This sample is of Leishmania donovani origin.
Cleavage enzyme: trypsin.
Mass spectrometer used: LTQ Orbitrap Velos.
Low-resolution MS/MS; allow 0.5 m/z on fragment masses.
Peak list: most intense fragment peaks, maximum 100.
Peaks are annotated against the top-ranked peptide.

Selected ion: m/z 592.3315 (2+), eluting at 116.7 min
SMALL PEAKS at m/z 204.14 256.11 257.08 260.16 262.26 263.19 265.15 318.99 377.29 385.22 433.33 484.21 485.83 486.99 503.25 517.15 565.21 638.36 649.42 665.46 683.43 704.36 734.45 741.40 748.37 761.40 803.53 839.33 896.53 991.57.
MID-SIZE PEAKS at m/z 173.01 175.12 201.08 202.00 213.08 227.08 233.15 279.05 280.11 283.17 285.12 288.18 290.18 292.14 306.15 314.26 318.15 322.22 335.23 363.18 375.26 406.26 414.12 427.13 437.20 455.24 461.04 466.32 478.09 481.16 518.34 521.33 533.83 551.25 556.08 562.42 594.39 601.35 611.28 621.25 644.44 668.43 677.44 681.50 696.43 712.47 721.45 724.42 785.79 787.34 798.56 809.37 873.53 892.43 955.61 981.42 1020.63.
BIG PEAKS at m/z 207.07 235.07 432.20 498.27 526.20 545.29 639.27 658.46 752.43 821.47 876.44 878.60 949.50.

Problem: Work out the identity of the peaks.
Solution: 658.46 is y6, 949.50 is y9, 432.20 is y4, 545.29 is y5, 878.60 is y8, 752.43 is b7, 639.27 is b6, 526.20 is b5, 207.07 is a2, 821.47 is y7, 235.07 is b2, 375.26 is y3, 306.15 is b3, 335.23 is a4, 363.18 is b4, 809.37 is b8, 621.25 is b6-H2O, 288.18 is b3-H2O, 724.42 is a7, 611.28 is a6, 175.12 is y1, 1020.63 is y10, 892.43 is b9-H2O, 256.11 is y2-H2O, 433.33 is y4 13C, 991.57 is b10-H2O, 803.53 is y7-H2O, 734.45 is b7-H2O

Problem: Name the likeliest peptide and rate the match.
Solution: YAAGYILGTVR, probability 99%

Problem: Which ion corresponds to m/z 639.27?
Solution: For m/z 639.27, the assignment is b6: the first 6 residues (YAAGYI), charge 1+.

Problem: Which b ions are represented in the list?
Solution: b2, b3, b4, b5, b6, b7 and b8.

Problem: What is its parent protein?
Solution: Cilia- and flagella-associated protein 251 (CGC21_8875, A0A504X6V4), residues 26 to 36; number of other genes with the same peptide: 2.

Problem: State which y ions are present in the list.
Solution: y1, y3, y4, y5, y6, y7, y8, y9 and y10.